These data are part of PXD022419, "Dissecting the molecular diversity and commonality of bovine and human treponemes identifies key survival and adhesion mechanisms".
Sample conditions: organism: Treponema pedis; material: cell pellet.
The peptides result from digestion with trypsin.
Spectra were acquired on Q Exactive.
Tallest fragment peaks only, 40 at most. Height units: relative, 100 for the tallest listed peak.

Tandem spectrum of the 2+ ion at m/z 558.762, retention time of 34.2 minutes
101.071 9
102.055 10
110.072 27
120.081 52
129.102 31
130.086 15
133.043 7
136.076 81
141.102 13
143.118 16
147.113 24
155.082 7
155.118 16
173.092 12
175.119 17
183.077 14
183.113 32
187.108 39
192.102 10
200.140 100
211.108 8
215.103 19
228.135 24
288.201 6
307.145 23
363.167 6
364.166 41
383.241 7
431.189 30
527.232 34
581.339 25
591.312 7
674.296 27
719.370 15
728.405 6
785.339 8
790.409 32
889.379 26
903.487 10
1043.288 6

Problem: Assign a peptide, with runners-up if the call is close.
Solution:
  NLSQFYGC[Carbamidomethyl]K: 0.99

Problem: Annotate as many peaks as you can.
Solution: Imm-Q = 101.071 | Imm-F = 120.081 | y1-H2O = 129.102 | y1-NH3 = 130.086 | Imm-C(cam) = 133.043 | Imm-Y = 136.076 | y1 = 147.113 | a2 = 200.140 | b2-NH3 = 211.108 | b2 = 228.135 | y2 = 307.145 | int(SQF) = 363.167 | y3 = 364.166 | y4 = 527.232 | y5 = 674.296 | y6-NH3 = 785.339 | y7 = 889.379

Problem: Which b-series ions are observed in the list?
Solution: b2.